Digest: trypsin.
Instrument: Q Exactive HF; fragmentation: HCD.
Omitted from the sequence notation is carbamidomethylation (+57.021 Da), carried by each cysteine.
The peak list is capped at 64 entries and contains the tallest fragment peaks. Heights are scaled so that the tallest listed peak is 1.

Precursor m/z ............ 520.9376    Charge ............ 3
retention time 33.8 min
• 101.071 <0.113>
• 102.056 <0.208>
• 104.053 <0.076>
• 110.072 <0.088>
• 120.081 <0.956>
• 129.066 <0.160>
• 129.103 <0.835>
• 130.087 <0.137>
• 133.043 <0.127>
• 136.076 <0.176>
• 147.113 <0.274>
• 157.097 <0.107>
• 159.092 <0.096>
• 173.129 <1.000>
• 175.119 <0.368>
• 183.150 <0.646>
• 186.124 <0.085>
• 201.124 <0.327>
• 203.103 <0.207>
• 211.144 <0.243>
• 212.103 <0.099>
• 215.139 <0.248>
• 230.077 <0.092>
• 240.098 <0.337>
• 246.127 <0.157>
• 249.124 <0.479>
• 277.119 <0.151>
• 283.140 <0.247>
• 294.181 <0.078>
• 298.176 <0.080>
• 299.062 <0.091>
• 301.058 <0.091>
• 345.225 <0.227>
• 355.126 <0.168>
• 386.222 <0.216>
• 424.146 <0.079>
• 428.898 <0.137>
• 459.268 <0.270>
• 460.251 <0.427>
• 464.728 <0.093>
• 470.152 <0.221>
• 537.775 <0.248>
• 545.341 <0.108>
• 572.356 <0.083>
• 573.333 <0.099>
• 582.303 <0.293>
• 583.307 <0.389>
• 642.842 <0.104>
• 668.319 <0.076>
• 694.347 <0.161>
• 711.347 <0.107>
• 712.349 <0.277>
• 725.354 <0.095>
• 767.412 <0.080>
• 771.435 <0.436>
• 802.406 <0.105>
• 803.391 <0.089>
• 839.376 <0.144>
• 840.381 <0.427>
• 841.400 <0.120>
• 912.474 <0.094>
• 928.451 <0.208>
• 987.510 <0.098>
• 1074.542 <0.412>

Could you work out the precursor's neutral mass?
Subtract 1.00728 from the m/z and multiply the result by 3: 1559.791 Da.

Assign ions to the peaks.
102.056 immonium E
120.081 immonium F
175.119 y1
249.124 a2
277.119 b2
298.176 PIS internal
386.222 y6++
428.898 y11+++
537.775 y9++
545.341 y4
642.842 y11++
771.435 y6
987.510 y8
1074.542 y9

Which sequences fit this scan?
FEPISSEPEELKR, secure